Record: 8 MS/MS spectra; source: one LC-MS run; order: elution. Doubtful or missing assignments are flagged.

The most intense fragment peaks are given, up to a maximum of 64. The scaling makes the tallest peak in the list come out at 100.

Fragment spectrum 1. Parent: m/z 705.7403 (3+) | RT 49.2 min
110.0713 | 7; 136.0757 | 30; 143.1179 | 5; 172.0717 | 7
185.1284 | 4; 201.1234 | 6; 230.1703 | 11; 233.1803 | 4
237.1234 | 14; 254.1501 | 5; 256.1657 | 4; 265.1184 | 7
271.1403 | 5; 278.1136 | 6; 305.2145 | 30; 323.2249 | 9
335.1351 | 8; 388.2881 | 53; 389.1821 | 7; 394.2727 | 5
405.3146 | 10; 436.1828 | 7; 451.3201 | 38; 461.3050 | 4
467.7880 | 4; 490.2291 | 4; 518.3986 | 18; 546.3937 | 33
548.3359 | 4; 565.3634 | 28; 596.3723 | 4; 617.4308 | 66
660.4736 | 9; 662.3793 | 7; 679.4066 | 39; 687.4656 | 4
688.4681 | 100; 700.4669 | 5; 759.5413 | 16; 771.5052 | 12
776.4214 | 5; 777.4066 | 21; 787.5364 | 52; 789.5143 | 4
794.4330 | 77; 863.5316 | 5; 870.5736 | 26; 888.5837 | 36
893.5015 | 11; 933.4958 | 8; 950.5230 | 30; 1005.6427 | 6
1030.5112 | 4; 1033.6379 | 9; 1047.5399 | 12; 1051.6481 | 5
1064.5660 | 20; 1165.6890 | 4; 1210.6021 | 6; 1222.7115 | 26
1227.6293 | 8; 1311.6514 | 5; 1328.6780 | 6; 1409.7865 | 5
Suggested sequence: K(+304.21)LAAVTYNGVDNNK(+304.21) (tentative, 60%); (+304.21)-KLAAVTYNGVDNNK(+304.21) (speculative, 35%)
The peaks do not settle the modification site.
Annotated peaks for the leading candidate: 688.4681 (b4), 794.4330 (y4), 617.4308 (b3), 787.5364 (b5), 679.4066 (y3), 451.3201 (y1), 888.5837 (b6), 546.3937 (b2), 136.0757 (Y immonium), 950.5230 (y6), 305.2145 (cleaved tag), 565.3634 (y2), 870.5736 (b6-H2O), 1222.7115 (b9), 777.4066 (y4-NH3), 1064.5660 (y7), 518.3986 (a2), 759.5413 (a5), 237.1234 (int TY-CO), 1047.5399 (y7-NH3), 893.5015 (y5), 405.3146 (a1), 660.4736 (a4), 1033.6379 (b7-H2O), 933.4958 (y6-NH3), 335.1351 (int YNG), 1227.6293 (y8), 265.1184 (int TY), 662.3793 (y3-NH3), 436.1828 (int TYNG), 172.0717 (int NG), 1210.6021 (y8-NH3), 278.1136 (int YN), 201.1234 (int VT), 1328.6780 (y9), 1311.6514 (y9-NH3), 394.2727 (b5 2+), 1051.6481 (b7), 776.4214 (y4-H2O), 271.1403 (int NGV), 256.1657 (int LAA), 1165.6890 (b8), 185.1284 (int LA), 548.3359 (y2-NH3)

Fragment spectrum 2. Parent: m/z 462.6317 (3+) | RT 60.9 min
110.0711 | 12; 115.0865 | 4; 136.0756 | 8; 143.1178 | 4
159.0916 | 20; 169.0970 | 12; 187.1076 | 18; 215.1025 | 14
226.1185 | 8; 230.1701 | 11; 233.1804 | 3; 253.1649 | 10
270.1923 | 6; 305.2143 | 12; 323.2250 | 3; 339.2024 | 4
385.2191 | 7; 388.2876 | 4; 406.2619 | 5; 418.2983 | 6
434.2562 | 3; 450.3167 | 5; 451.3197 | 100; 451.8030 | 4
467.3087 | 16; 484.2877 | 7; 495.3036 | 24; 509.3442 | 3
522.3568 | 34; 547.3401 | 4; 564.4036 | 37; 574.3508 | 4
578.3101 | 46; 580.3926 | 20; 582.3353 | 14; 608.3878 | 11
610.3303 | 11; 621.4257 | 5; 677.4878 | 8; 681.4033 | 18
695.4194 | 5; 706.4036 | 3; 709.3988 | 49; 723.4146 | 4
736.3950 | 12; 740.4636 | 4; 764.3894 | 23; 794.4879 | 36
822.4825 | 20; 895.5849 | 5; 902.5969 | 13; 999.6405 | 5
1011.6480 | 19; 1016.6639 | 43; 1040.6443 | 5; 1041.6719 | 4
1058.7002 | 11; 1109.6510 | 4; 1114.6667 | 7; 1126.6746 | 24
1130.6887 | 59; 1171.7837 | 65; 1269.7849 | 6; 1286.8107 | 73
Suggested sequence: VDIRPQLLK(+304.21) (firm, 99%)
Elemental formula: C57[13C]7H113N15[15N]2O16
Precursor mass error: +0.4 ppm
Source protein: Heterochromatin protein 1-binding protein 3 (Hp1bp3, Q6P747)
Annotated peaks: 451.3197 (y1), 1286.8107 (y8), 1171.7837 (y7), 709.3988 (b6), 564.4036 (y2), 794.4879 (a7), 495.3036 (int IRPQ), 822.4825 (b7), 681.4033 (a6), 187.1076 (a2), 215.1025 (b2), 902.5969 (y5), 305.2143 (cleaved tag), 1058.7002 (y6), 226.1185 (int PQ), 677.4878 (y3), 385.2191 (int DIR), 484.2877 (b4), 1269.7849 (y8-NH3), 270.1923 (int IR), 1041.6719 (y6-NH3), 339.2024 (int PQL), 451.8030 (y5 2+)

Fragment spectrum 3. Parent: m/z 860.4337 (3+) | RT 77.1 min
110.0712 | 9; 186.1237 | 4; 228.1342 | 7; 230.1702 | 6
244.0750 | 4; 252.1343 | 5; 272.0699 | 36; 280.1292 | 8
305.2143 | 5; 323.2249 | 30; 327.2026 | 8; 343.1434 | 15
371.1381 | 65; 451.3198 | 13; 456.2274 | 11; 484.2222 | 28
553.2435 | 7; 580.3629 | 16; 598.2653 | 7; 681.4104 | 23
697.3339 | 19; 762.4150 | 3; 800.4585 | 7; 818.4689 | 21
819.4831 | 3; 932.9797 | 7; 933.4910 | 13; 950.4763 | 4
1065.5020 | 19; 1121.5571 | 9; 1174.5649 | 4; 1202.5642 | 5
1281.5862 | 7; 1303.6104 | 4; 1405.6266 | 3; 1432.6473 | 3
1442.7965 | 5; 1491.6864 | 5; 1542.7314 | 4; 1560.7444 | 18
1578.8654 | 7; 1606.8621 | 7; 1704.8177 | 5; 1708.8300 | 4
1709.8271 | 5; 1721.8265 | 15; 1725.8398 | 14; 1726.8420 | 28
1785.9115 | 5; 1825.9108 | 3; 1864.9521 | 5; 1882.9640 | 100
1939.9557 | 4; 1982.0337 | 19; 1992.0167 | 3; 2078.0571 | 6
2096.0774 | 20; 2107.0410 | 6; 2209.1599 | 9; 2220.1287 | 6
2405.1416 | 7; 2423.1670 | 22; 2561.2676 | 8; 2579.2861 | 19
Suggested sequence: (+304.21)-QC(+57.02)VIN(-17.03)VPSLC(+57.02)GMDHTEK(+304.21) (speculative, 20%); (+304.21)-Q(-17.03)C(+57.02)VINVPSLC(+57.02)GMDHTEK(+304.21) (speculative, 15%); none of these (fair, 65%)
The peaks do not settle the modification site.
Annotated peaks for the leading candidate: 681.4104 (y3), 818.4689 (y4), 1065.5020 (y16-NH3 2+), 2579.2861 (precursor), 1560.7444 (y11-H2O), 580.3629 (y2), 933.4910 (y5), 451.3198 (y1), 110.0712 (H immonium), 1121.5571 (y7), 1281.5862 (y8), 800.4585 (y4-H2O), 305.2143 (cleaved tag)

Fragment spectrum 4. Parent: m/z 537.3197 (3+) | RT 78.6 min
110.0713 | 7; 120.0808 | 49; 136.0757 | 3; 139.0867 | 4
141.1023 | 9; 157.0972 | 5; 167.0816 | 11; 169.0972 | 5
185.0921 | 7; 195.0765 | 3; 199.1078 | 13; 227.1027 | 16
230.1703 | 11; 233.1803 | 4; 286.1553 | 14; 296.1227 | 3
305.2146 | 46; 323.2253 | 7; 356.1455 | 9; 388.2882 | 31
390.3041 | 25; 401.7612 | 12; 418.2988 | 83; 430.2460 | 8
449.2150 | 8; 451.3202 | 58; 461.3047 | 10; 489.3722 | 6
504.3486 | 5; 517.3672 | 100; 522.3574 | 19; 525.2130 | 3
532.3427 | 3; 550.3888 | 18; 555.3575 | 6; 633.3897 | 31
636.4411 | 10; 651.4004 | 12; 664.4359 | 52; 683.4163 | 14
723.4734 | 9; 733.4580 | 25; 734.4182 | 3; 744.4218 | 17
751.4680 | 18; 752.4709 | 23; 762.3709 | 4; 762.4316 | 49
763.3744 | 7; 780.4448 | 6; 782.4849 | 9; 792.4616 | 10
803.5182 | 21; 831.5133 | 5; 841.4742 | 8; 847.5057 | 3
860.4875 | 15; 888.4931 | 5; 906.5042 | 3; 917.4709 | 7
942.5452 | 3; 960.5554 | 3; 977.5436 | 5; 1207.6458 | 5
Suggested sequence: unassigned

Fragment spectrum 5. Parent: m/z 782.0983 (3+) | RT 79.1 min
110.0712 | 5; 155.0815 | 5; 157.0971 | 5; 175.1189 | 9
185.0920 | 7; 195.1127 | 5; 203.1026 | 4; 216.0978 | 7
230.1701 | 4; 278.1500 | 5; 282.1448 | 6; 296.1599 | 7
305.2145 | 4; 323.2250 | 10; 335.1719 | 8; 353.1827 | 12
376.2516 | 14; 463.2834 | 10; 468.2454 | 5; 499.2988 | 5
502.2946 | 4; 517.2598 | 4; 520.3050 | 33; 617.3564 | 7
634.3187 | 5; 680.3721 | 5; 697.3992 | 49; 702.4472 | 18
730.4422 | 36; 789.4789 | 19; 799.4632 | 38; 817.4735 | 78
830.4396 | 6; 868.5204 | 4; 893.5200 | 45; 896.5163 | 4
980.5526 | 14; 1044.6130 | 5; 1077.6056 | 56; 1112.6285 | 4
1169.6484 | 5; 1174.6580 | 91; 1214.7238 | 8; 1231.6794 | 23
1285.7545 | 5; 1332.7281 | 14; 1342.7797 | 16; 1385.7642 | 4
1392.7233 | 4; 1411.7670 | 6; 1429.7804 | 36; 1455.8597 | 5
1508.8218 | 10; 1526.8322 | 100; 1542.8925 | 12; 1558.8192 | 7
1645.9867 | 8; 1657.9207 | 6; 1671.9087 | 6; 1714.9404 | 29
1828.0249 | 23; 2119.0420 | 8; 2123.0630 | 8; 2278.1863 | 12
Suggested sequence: (+304.21)-ASGPLSPPTGPPSPVPTGPAVR at M+1 (good, 90%)
Elemental formula: C99[13C]7H172N26[15N]2O31
Source protein: Tuberin (Tsc2, P49816)
Annotated peaks: 1526.8322 (y16), 1174.6580 (y12), 817.4735 (b6), 1077.6056 (y11), 697.3992 (y7), 893.5200 (y9), 799.4632 (b6-H2O), 730.4422 (b5), 1429.7804 (y15), 520.3050 (b3), 1231.6794 (y13), 789.4789 (a6), 702.4472 (a5), 1332.7281 (y14), 980.5526 (y10), 376.2516 (b1), 353.1827 (int PPTG), 463.2834 (b2), 1508.8218 (y16-H2O), 175.1189 (y1), 296.1599 (int PPT), 185.0920 (int SP), 617.3564 (b4), 1411.7670 (y15-H2O), 282.1448 (int SPP), 499.2988 (y5), 157.0971 (int SP-CO), 1169.6484 (b10), 278.1500 (int PPT-H2O), 155.0815 (int GP), 680.3721 (y7-NH3), 195.1127 (int PP), 896.5163 (b7-H2O), 305.2145 (cleaved tag), 502.2946 (b3-H2O), 1112.6285 (b9)

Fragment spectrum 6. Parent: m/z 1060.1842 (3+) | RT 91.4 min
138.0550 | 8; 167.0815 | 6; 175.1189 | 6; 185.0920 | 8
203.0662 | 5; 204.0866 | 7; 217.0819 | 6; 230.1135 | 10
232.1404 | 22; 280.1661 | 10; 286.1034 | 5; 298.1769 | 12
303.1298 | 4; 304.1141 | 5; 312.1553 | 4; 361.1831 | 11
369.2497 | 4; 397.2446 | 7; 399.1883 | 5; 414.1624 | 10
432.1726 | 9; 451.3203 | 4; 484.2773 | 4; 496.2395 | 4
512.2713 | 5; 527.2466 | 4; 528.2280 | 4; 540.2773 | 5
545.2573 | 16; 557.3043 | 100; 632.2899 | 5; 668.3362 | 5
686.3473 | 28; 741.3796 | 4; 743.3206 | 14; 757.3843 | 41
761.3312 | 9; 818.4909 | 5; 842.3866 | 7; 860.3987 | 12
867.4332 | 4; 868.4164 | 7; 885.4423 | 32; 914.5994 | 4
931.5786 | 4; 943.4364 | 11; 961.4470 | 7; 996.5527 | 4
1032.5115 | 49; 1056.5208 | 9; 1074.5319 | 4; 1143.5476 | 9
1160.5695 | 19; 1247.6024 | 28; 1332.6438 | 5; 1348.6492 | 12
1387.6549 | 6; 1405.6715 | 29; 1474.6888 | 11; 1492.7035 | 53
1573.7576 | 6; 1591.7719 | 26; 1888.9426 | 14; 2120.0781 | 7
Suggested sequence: SDTQLSEVTLSEPSIVSGTSQFQAEPVEGR (firm, 99%)
Elemental formula: C134H216N36O53
Precursor mass error: -0.2 ppm
Source protein: Ankyrin 2 (Ank2, F1M5N3)
Annotated peaks: 557.3043 (y5), 1492.7035 (y14), 1032.5115 (y9), 757.3843 (y7), 885.4423 (y8), 1405.6715 (y13), 1247.6024 (y11), 686.3473 (y6), 1591.7719 (y15), 232.1404 (y2), 1160.5695 (y10), 545.2573 (b5), 743.3206 (b7-H2O), 1888.9426 (y18), 1348.6492 (y12), 298.1769 (int PSI), 860.3987 (b8), 1474.6888 (b14), 361.1831 (y3), 943.4364 (b9-H2O), 230.1135 (int TQ), 280.1661 (int PSI-H2O), 414.1624 (b4-H2O), 432.1726 (b4), 1056.5208 (b10-H2O), 761.3312 (b7), 1143.5476 (b11-H2O), 185.0920 (int PS), 868.4164 (y8-NH3), 842.3866 (b8-H2O), 961.4470 (b9), 397.2446 (int PSIV), 1573.7576 (y15-H2O), 167.0815 (int PS-H2O), 175.1189 (y1), 217.0819 (int DT), 1387.6549 (b13), 632.2899 (b6), 203.0662 (b2), 286.1034 (b3-H2O), 540.2773 (y5-NH3), 304.1141 (b3), 668.3362 (y6-H2O), 528.2280 (b5-NH3), 1074.5319 (b10), 484.2773 (int PSIVS), 527.2466 (b5-H2O), 867.4332 (y8-H2O)

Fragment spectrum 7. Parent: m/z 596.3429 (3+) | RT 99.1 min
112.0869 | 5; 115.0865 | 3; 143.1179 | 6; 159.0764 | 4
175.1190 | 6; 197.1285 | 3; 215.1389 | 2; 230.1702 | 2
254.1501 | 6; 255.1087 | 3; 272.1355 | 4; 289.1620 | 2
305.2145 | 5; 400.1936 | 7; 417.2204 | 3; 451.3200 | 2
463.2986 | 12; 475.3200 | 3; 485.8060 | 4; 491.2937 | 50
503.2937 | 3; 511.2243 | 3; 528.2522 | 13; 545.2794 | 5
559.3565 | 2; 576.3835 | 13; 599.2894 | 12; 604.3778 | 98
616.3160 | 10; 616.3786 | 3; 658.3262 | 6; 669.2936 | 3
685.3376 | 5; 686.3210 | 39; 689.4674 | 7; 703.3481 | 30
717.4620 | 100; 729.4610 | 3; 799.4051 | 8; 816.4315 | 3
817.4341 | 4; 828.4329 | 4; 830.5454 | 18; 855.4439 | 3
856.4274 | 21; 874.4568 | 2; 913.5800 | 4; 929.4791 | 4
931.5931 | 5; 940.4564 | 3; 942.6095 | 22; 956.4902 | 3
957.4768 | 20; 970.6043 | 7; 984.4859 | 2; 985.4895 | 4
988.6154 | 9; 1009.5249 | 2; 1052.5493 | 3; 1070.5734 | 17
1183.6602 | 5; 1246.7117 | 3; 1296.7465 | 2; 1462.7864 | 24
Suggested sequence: no reliable match

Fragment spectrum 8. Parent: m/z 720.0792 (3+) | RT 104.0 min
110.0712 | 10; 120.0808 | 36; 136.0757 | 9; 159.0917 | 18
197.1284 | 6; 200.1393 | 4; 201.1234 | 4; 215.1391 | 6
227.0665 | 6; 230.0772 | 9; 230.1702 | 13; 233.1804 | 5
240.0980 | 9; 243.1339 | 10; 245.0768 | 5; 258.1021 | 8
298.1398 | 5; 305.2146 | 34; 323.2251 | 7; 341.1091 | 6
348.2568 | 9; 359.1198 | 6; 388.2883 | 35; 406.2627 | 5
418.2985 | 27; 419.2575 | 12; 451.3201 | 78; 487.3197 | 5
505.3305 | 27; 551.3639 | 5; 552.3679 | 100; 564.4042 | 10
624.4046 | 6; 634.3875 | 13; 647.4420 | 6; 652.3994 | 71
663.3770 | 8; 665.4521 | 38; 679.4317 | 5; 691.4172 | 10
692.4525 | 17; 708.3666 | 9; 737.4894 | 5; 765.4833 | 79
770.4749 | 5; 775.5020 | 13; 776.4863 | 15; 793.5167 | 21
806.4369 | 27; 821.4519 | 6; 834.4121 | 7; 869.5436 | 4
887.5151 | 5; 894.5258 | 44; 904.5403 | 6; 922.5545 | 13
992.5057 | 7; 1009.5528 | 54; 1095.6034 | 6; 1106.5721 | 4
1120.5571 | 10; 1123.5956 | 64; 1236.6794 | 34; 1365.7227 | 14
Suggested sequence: (+304.21)-ISFLEN(+0.98)NLEQLTK(+304.21) (good, 95%)
Elemental formula: C85[13C]14H162N18[15N]4O30
Precursor mass error: -1.0 ppm
Annotated peaks: 552.3679 (y2), 765.4833 (b4), 451.3201 (y1), 652.3994 (b3), 1123.5956 (b7), 1009.5528 (b6), 894.5258 (b5), 665.4521 (y3), 120.0808 (F immonium), 1236.6794 (b8), 305.2146 (cleaved tag), 418.2985 (b1), 505.3305 (b2), 793.5167 (y4), 776.4863 (y4-NH3), 1365.7227 (b9), 922.5545 (y5), 775.5020 (y4-H2O), 634.3875 (b3-H2O), 243.1339 (int LE), 230.0772 (int N(+0.98)N), 215.1391 (int LT), 359.1198 (int EN(+0.98)N), 904.5403 (y5-H2O), 1095.6034 (a7), 197.1284 (int LT-H2O), 227.0665 (int EN(+0.98)-H2O), 341.1091 (int EN(+0.98)N-H2O), 647.4420 (y3-H2O), 624.4046 (a3), 737.4894 (a4), 487.3197 (b2-H2O), 245.0768 (int EN(+0.98)), 1106.5721 (b7-NH3)

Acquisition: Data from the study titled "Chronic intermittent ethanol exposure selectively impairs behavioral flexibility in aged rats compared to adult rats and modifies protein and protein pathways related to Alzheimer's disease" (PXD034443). Sample: Rattus norvegicus. The sample: material: hippocampus; time: young adult (8 weeks old at start); tmt mix: ethanol gavage and water gavage rats; fraction: 6. enzyme=trypsin. Note that the instrument was Q Exactive HF.